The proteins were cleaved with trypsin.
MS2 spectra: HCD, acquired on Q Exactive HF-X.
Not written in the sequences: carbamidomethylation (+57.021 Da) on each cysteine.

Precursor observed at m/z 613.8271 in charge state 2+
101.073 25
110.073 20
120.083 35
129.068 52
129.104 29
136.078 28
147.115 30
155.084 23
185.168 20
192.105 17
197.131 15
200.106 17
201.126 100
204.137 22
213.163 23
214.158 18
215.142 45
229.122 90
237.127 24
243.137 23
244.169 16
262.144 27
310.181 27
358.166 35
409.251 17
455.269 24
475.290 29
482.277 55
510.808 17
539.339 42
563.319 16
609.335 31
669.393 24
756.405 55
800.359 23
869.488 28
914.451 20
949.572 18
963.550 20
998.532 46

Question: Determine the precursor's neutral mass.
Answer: It is 1225.640 Da, since (m/z − 1.00728) × 2 gives that value.

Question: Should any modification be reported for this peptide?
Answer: No, none to report.

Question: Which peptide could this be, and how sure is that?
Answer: VEELFAEVYK [0.99]

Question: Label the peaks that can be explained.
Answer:
* 147.115 = y1
* 310.181 = y2
* 409.251 = y3
* 609.335 = y5
* 756.405 = y6
* 869.488 = y7
* 998.532 = y8
* 229.122 = b2
* 358.166 = b3
* 129.104 = y1-H2O
* 201.126 = a2
* 215.142 = int EL-CO
* 243.137 = int EL
* 120.083 = immonium F
* 136.078 = immonium Y